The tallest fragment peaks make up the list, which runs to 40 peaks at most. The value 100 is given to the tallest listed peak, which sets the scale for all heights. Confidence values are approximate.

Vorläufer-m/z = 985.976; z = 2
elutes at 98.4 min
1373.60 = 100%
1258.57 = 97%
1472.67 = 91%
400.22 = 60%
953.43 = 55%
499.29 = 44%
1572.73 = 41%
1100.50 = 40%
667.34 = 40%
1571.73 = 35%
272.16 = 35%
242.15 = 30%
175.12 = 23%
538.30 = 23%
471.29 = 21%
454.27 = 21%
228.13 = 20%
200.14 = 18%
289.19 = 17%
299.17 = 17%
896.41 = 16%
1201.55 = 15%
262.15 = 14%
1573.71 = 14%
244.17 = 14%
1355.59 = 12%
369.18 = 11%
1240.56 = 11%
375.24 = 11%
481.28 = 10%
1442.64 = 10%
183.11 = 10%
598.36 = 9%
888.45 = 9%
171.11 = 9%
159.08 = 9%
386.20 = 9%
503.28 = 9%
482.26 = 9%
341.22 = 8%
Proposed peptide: TGIQVVDGTFGGGDEYLSR [99%]
Formula: C85H131N23O31
Calculated mass: 1969.9381 Da
Source protein: Spermidine/putrescine ABC transporter, periplasmic substrate-binding protein (SPO2007, Q5LRW4)
Observed mass: 1969.937 Da
Residues the ladder does not order: T1-G2, G12-D14
Explained peaks: 175.12 y1; 262.15 y2; 375.24 y3; 538.30 y4; 667.34 y5; 896.41 y8; 953.43 y9; 1100.50 y10; 1201.55 y11; 1258.57 y12; 1373.60 y13; 1472.67 y14; 1571.73 y15; 159.08 b2; 272.16 b3; 400.22 b4; 499.29 b5; 598.36 b6; 1240.56 y12-H2O; 1355.59 y13-H2O; 481.28 b5-H2O; 482.26 b5-NH3; 244.17 a3; 471.29 a5; 171.11 int. GI; 200.14 int. QV-CO; 228.13 int. QV; 242.15 int. IQ; 299.17 int. GIQ; 341.22 int. IQV; 1572.73 y15 iso1

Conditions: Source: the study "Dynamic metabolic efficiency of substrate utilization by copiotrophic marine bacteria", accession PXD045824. The study covers Alteromonas macleodii and Ruegeria pomeroyi DSS-3. Conditions of this sample: strain: DSS-3; material: cells; medium: acetate. Proteins were cut into peptides with trypsin. For these measurements the instrument was Orbitrap Fusion.